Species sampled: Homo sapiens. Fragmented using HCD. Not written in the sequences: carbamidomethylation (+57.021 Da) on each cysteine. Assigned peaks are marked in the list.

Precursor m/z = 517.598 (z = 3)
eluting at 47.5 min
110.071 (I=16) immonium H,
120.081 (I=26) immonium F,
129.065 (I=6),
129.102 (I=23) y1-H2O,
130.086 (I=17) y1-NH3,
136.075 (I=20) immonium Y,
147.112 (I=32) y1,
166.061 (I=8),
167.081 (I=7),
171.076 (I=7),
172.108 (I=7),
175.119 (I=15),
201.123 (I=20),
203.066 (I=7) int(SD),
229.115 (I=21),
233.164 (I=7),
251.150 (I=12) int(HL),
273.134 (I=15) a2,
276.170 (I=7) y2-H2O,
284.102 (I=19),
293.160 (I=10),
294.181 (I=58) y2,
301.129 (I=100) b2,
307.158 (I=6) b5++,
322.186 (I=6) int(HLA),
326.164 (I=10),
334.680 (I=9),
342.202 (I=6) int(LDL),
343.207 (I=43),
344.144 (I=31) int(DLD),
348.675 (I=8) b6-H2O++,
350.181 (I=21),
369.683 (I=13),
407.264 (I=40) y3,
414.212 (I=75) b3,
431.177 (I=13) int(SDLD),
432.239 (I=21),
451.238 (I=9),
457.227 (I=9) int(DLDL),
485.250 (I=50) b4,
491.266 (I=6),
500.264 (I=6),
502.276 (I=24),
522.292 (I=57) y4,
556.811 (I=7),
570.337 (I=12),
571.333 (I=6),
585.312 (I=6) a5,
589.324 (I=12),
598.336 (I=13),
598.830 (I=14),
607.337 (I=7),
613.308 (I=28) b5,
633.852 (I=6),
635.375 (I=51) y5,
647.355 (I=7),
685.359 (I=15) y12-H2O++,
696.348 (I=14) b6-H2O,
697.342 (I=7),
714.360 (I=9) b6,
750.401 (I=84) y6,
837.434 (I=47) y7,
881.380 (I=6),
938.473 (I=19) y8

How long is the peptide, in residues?
It contains 13 residues.

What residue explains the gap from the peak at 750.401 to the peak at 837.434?
Observed difference: 87.033. Matching residue: serine (S). Residue mass: 87.032.

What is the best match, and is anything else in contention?
YHLAQTSDLDLFK, 0.99

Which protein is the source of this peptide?
Protocadherin alpha-C2 (PCDHAC2, Q9Y5I4), residues 622 to 634.

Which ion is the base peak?
m/z 301.129 corresponds to b2, i.e. the first 2 residues (YH), charge 1+.